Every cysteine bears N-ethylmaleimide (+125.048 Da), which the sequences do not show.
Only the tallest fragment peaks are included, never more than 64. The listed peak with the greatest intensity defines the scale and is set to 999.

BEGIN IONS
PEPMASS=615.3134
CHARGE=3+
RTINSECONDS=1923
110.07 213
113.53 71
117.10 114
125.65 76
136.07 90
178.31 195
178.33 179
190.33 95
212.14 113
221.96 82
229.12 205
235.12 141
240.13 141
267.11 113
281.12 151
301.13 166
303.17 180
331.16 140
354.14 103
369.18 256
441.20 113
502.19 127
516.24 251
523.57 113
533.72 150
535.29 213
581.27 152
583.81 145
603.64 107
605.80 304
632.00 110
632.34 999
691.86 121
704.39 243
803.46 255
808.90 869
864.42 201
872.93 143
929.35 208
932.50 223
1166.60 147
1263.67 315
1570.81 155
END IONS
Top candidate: VQSEHPPHEVDTVITR
Confidence: 0.99
Mods: none | Formula: C79H126N24O27 | Precursor error: -2.2 ppm | Intensity explained: 55% | Bonds covered: 8 of 15 | Neutral mass: 1842.918 Da
What each peak is:
imm(H): 110.07
internal EV: 229.12
internal HP: 235.12
internal SEH: 354.14
y9++: 535.29
b5: 581.27
y10++: 583.81
y11++: 632.34
y12-H2O++: 691.86
y6: 704.39
y7: 803.46
y14++: 808.90
y15-NH3++: 864.42
y15++: 872.93
y8: 932.50
y10: 1166.60
y11: 1263.67

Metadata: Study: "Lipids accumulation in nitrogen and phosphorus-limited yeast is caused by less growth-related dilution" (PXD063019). The study covers Yarrowia lipolytica and Rhodotorula toruloides. Sample conditions: strain: IFO0880; material: cells; method: label-free data-dependent acquisition, Orbitrap Fusion Lumos. Digested with trypsin. Frag. method: HCD.